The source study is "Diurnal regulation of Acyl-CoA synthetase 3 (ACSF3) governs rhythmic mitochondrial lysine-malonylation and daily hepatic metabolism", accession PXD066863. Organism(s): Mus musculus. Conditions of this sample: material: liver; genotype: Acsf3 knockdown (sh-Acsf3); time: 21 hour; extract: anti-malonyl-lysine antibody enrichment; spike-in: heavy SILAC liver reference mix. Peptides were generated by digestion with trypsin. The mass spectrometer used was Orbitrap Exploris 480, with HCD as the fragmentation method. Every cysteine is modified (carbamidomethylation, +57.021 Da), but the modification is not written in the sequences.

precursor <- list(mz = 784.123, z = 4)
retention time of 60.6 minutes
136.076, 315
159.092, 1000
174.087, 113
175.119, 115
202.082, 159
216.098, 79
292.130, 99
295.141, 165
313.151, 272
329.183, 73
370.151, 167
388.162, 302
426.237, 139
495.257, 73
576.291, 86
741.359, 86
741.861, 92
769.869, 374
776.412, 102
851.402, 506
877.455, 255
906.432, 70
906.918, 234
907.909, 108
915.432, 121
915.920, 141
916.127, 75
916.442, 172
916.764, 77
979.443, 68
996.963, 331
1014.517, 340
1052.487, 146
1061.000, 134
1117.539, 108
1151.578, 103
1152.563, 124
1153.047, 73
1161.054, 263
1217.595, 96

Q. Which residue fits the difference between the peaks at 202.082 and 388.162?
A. They sit 186.080 apart, and that matches tryptophan (W) (residue mass 186.079).

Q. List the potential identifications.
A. NSWPSQISLQYQYGGSWHHTCGGTLIR (high, 99%)

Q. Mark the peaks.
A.
| m/z | ion |
|---|---|
| 136.08 | Imm-Y |
| 159.09 | Imm-W |
| 174.09 | a2 |
| 175.12 | y1 |
| 202.08 | b2 |
| 216.10 | internal-SQ |
| 292.13 | internal-QY |
| 295.14 | internal-PSQ-H2O |
| 313.15 | internal-PSQ |
| 329.18 | internal-SQI |
| 370.15 | b3-H2O |
| 388.16 | b3 |
| 426.24 | internal-PSQI |
| 576.29 | y10(2+) |
| 741.36 | y13(2+) |
| 741.86 | y13(2+)+i |
| 769.87 | y14(2+) |
| 776.41 | y7 |
| 851.40 | y15(2+) |
| 877.46 | y8 |
| 906.43 | y16-H2O(2+) |
| 906.92 | y16-NH3(2+) |
| 915.43 | y16(2+) |
| 996.96 | y17(2+) |
| 1014.52 | y9 |
| 1052.49 | y18-NH3(2+) |
| 1061.00 | y18(2+) |
| 1117.54 | y19(2+) |
| 1151.58 | y10 |
| 1161.05 | y20(2+) |
| 1217.60 | y21(2+) |

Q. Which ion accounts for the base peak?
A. m/z 159.092 represents Imm-W, namely the immonium ion of tryptophan.